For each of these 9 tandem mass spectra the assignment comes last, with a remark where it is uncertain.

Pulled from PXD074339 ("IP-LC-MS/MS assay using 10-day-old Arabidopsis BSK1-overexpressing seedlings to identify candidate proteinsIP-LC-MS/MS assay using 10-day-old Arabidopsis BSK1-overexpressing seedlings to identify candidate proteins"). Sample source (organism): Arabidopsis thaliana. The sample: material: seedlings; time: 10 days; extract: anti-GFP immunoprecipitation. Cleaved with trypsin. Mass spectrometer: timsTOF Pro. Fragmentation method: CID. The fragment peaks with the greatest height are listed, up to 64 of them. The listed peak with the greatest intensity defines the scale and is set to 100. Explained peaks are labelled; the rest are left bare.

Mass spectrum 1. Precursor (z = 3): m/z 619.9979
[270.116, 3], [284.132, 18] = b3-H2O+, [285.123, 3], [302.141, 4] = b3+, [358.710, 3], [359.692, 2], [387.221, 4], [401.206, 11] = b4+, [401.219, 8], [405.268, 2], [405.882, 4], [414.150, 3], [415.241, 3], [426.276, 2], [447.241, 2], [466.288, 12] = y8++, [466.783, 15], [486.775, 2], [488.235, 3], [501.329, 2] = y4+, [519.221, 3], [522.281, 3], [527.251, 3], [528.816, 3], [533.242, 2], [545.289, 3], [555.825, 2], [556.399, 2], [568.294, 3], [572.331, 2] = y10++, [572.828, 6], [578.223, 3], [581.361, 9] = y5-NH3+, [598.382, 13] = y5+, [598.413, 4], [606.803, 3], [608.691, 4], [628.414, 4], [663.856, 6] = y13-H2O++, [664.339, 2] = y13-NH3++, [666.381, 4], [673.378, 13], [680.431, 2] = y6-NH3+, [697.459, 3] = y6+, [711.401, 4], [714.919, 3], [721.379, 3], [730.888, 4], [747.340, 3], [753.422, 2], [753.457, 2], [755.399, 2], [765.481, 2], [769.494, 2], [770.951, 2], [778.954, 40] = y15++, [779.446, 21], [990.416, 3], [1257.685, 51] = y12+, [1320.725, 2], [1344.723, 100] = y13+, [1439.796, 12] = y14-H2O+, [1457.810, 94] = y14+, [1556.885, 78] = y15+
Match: DSVVLSGGPDYAVPLGRR
Estimated probability: 0.90
PTMs: none | Backbone bonds with an ion: 9 of 17 | Neutral mass: 1856.972 Da

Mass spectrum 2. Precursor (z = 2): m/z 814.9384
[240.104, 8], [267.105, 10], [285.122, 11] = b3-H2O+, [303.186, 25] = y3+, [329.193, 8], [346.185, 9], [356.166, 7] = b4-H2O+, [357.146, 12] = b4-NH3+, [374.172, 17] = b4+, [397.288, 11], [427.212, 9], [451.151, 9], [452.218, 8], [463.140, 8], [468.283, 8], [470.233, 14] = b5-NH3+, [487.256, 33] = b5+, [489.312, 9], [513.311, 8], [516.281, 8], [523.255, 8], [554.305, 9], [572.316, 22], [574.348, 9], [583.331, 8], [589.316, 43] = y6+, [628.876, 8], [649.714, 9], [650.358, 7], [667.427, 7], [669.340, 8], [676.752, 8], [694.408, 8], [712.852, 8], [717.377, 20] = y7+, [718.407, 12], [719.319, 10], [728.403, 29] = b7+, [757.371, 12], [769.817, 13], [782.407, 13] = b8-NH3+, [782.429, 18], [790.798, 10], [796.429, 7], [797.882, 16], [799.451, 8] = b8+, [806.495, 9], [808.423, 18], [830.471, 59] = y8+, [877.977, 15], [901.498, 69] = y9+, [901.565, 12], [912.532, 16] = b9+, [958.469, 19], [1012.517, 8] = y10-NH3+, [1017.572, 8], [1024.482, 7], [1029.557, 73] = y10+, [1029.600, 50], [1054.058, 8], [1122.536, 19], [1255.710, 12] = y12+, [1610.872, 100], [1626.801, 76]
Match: QSSALLQALQQSAAGR
Estimated probability: 0.90
PTMs: none | Backbone bonds with an ion: 8 of 15 | Neutral mass: 1627.862 Da

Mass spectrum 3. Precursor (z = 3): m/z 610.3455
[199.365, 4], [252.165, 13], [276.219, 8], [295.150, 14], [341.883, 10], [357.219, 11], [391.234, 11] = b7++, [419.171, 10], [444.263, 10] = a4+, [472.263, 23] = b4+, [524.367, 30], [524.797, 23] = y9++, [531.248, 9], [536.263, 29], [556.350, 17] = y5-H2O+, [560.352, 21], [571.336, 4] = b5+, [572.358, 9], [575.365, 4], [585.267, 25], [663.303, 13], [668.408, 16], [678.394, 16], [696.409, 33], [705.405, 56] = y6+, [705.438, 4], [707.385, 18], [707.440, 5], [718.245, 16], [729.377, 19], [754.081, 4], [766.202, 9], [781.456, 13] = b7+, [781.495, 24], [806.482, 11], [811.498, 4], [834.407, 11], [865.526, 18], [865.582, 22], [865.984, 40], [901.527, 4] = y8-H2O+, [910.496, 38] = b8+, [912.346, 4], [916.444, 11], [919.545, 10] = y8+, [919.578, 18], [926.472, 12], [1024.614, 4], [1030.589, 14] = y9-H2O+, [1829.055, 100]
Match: VDTRVPIEITMGELKK
Estimated probability: 0.60
Not ruled out: anything else (confidence 0.40)
Neutral mass: 1828.015 Da

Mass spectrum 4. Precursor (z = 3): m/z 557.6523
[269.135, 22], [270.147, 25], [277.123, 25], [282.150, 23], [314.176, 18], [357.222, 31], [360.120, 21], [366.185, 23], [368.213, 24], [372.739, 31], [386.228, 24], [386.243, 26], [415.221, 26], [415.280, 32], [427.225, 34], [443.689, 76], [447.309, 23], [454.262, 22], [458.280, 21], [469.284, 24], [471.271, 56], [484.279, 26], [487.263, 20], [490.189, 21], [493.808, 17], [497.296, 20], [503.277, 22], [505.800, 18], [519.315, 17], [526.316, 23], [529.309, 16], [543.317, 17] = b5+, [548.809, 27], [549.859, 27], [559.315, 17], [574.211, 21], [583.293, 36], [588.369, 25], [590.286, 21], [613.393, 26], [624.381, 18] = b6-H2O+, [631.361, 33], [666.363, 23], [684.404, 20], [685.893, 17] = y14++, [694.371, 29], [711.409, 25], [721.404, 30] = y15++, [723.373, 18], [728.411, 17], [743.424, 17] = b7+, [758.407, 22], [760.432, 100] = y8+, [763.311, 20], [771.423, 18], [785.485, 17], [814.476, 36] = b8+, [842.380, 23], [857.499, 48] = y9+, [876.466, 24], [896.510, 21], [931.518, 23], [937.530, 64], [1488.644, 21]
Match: TKAIEVTAPGGGSLNKK
Estimated probability: 0.90
PTMs: none | Backbone bonds with an ion: 6 of 16 | Neutral mass: 1669.935 Da

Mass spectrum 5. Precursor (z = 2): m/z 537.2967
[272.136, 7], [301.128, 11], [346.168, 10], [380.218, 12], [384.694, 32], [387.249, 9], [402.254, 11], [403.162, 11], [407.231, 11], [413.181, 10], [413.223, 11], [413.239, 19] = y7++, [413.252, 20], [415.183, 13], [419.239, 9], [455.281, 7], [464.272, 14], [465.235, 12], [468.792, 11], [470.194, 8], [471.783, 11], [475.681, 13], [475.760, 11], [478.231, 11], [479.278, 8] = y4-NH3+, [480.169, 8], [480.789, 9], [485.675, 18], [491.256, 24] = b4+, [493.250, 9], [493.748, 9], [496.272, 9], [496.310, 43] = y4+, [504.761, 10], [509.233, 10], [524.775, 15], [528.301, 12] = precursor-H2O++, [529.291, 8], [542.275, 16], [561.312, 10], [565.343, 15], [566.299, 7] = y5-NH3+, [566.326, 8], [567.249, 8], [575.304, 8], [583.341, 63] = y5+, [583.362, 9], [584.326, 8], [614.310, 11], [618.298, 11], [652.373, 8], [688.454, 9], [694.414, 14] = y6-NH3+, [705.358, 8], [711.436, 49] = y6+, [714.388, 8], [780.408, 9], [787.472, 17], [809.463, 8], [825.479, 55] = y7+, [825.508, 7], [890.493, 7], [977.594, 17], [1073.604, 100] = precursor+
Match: FTNKSHIAR
Estimated probability: 0.90
PTMs: none | Backbone bonds with an ion: 4 of 8 | Neutral mass: 1072.579 Da

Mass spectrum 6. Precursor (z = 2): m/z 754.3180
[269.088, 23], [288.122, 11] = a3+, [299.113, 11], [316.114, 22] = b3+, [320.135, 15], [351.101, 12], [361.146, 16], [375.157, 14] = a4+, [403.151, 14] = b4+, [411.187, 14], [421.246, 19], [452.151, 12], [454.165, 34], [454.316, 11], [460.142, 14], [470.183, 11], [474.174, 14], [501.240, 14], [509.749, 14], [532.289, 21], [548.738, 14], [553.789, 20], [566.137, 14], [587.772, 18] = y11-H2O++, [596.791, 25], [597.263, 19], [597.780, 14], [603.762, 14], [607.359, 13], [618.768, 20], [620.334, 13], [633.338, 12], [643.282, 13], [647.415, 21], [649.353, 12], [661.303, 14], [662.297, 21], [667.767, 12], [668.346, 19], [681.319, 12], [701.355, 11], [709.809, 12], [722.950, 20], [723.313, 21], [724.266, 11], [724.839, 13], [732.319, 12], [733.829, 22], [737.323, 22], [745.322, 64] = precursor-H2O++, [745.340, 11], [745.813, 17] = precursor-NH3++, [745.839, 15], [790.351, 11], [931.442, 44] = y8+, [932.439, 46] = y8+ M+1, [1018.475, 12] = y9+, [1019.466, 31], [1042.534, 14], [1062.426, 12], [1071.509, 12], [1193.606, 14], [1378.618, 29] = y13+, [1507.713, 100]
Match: (ac)-SGESSSGSTEHC(cam)IK
Estimated probability: 0.90
PTMs: acetylation on the N-terminus and carbamidomethylation on C12 | Backbone bonds with an ion: 5 of 13 | Neutral mass: 1506.621 Da

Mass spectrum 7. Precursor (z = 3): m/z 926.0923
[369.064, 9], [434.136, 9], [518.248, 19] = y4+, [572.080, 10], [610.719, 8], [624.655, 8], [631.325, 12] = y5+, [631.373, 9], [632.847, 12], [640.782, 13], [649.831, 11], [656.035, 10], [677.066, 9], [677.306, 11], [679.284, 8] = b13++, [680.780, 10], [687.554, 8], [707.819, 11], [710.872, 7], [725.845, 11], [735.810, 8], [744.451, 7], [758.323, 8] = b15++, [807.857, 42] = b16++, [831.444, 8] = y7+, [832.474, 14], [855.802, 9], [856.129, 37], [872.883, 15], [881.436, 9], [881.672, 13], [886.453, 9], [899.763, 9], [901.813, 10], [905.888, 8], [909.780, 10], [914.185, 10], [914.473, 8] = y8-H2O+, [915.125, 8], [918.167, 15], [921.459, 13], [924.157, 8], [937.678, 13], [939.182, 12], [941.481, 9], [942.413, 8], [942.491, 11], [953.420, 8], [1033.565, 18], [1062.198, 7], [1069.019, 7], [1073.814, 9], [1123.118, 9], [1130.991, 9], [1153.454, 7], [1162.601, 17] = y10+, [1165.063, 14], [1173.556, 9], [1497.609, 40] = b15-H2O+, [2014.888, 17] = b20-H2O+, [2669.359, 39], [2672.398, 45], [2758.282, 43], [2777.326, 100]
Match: SGFTEATKGC(cam)C(cam)GTGTVETTSLLC(cam)NPK
Estimated probability: 0.60
Not ruled out: anything else (confidence 0.40)
Neutral mass: 2775.255 Da

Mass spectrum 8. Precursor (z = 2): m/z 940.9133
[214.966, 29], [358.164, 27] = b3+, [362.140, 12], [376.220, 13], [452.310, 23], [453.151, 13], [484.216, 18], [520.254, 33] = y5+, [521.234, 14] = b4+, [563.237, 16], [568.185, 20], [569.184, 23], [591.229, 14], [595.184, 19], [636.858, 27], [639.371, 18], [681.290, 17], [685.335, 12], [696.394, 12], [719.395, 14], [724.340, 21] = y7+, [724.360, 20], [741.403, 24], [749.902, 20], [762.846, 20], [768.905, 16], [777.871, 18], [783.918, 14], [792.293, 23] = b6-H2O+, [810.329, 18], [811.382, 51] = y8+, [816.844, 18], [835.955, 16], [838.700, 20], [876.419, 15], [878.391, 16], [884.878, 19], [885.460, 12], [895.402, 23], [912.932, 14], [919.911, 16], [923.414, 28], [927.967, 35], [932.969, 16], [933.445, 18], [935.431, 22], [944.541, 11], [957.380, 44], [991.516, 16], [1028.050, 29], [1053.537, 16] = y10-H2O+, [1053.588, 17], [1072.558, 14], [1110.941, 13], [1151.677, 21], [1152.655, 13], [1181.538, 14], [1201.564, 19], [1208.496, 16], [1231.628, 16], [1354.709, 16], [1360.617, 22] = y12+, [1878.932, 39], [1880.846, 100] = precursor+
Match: LEDYC(cam)EIFSGFNGSSR
Estimated probability: 0.90
PTMs: carbamidomethylation on C5 | Backbone bonds with an ion: 5 of 15 | Neutral mass: 1879.812 Da

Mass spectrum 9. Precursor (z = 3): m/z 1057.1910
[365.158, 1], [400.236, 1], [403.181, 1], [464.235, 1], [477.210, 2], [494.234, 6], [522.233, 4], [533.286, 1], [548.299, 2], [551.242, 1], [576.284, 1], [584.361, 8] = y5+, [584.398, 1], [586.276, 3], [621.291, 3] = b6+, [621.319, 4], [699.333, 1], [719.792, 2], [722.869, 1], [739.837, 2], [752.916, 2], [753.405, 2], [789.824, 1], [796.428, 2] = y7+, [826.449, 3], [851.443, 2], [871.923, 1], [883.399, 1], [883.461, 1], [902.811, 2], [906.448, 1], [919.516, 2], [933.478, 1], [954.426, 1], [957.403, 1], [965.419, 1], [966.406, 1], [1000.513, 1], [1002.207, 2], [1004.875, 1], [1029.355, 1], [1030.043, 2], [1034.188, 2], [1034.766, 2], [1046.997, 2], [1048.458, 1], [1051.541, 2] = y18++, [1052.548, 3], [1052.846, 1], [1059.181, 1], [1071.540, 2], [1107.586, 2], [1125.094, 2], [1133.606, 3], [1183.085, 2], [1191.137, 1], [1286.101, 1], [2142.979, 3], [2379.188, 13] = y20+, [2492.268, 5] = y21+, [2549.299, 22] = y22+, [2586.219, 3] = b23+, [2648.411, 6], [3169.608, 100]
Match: ASTDFVGLNYYTSVFSNHLEKPDPSKPR
Estimated probability: 0.60
Not ruled out: anything else (confidence 0.40)
Neutral mass: 3168.551 Da